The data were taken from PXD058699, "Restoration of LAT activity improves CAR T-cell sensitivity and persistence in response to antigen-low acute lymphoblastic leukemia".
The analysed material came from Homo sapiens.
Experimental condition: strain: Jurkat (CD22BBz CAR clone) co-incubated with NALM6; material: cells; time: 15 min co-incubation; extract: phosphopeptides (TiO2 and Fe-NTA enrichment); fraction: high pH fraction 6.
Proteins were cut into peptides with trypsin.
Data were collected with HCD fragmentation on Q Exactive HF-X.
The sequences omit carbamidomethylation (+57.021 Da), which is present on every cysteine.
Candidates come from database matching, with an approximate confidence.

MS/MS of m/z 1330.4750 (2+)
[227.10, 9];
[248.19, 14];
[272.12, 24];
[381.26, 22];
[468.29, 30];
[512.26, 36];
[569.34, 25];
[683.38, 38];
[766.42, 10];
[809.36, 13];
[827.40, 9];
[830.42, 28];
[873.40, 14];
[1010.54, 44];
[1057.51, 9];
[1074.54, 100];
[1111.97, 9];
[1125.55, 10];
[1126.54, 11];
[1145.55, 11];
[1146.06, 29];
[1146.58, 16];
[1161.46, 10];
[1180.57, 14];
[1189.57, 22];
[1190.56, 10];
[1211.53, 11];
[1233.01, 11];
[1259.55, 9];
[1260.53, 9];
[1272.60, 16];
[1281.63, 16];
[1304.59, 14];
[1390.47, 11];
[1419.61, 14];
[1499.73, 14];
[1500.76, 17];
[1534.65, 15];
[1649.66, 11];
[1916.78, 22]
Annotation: 381.26: y3 +SLR(+6) | 468.29: y4 +S | 569.34: y5 +T | 683.38: y6 +N | 830.42: y7 +M(ox) | 1074.54: y9 +PF | 1189.57: y10 +D | 1304.59: y11 +D | 1419.61: y12 +D | 1534.65: y13 +D | 1649.66: y14 +D | 272.12: b3 +GVD | 766.42: y7-CH4SO | 1010.54: y9-CH4SO | 1057.51: y9-NH3
Shortlist:
1. GVDFES(ph)S(ph)EDDDDDPFM(ox)NTSSLR(+6) - 99%
Molecular formula: C95[13C]6H150N26O52P2S
Precursor mass error: +2.4 ppm
Explained intensity: 54%
Backbone bonds with an ion: 12 of 21
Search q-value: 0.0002
Protein: Double-strand break repair protein MRE11 (MRE11, P49959)
Protein positions: 683-704
Protein's organism: Homo sapiens
Residues whose order the peaks leave open: G1-D3, F4-E8, P14-F15, S20-R22